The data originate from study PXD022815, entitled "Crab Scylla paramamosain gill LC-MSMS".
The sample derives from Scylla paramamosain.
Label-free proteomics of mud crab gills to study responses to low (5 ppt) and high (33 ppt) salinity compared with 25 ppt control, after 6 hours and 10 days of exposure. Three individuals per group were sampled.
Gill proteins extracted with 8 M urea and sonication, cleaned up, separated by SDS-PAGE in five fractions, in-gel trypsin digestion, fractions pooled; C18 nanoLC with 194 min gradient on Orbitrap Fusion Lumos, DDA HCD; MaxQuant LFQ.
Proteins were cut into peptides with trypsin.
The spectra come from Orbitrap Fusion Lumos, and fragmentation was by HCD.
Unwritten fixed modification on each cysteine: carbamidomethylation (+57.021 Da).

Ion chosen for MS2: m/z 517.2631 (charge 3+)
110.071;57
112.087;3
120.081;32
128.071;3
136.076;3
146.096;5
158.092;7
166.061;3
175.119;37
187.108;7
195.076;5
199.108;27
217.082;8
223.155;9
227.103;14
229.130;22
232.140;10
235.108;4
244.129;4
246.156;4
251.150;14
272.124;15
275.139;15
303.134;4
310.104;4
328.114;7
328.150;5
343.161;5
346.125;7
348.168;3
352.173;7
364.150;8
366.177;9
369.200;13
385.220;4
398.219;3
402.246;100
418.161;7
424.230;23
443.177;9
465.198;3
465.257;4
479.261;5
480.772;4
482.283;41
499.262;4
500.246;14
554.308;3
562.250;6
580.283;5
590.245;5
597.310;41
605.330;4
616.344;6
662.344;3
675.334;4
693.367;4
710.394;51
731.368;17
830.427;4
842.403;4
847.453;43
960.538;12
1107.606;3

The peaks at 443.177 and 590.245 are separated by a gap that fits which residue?
gap=147.068; residue=phenylalanine (F); residue mass=147.068

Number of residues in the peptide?
Length: 13 residues.

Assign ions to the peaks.
y(1)+ +R 175.12 | y(2)+ +G 232.14 | y(3)+ +H 369.20 | y(4)+ +I 482.28 | y(5)+ +D 597.31 | y(6)+ +L 710.39 | y(7)+ +H 847.45 | y(7)++ 424.23 | y(8)+ +L 960.54 | y(8)++ 480.77 | y(9)+ +F 1107.61 | y(9)++ 554.31 | y(11)++ +TD 662.34 | b(2)+ +PE 227.10 | b(3)+ +T 328.15 | b(4)+ +D 443.18 | b(5)+ +F 590.25 | y(1)-NH3+ 158.09 | y(3)-NH3+ 352.17 | y(4)-NH3+ 465.26 | y(5)-NH3+ 580.28 | y(6)-NH3+ 693.37 | y(7)-NH3+ 830.43 | a(2)+ 199.11 | a(5)+ 562.25 | int. TD 217.08 | int. LH-CO 223.16 | int. LH 251.15 | int. ETD-H2O 328.11 | int. ETD 346.13 | int. TDF 364.15 | int. HLD 366.18 | int. FLH 398.22 | int. LHLD 479.26 | imm. H 110.07 | imm. R-NH3 112.09 | imm. F 120.08

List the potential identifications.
{"PETDFLHLDIHGR": "confident"}

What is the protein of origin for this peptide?
Discoidal lipoprotein and beta-glucan binding protein (A0A7T1ND56), residues 3239 to 3251; number of other genes with the same peptide: 1.

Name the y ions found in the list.
y1, y2, y3, y4, y5, y6, y7, y8, y9 and y11.